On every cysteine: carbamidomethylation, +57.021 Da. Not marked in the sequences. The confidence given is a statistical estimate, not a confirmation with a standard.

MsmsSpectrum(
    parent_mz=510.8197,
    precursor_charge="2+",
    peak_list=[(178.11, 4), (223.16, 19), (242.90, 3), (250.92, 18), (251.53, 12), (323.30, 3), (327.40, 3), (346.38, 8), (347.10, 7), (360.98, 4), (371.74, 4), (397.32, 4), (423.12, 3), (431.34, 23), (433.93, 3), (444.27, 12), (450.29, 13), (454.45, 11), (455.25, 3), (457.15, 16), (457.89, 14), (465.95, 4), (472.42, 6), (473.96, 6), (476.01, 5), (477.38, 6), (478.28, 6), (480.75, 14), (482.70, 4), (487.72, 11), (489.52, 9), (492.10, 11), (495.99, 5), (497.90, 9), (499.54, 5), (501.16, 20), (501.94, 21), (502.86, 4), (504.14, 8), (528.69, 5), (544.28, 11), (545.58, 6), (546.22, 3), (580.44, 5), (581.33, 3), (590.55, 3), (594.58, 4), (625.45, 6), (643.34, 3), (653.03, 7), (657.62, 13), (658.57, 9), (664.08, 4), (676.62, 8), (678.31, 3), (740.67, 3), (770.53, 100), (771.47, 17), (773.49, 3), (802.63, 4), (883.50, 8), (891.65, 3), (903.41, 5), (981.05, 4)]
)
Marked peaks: 770.53 [y7+], 431.34 [y4+], 501.94 [parent-H2O++], 223.16 [a2+], 657.62 [y6+], 544.28 [y5+], 883.50 [y8+], 346.38 [b3-H2O+], 477.38 [b4+], 643.34 [b6-H2O+], 590.55 [b5+]
First choice: HIILLAQGR (99%)
PTMs: none; Molecular formula: C46H81N15O11; Calculated mass: 1019.6240 Da; Matched intensity: 37%; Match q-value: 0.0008; Protein's organism: Serendipita vermifera; Precursor neutral mass: 1019.625 Da; Residues the ladder does not order: A6-R9

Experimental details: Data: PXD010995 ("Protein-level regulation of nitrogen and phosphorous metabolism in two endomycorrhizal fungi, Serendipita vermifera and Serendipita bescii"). The sample analysed here came from Serendipita vermifera MAFF 305830. Protein digestion was performed with trypsin. Fragment m/z values are accurate only to about 0.5.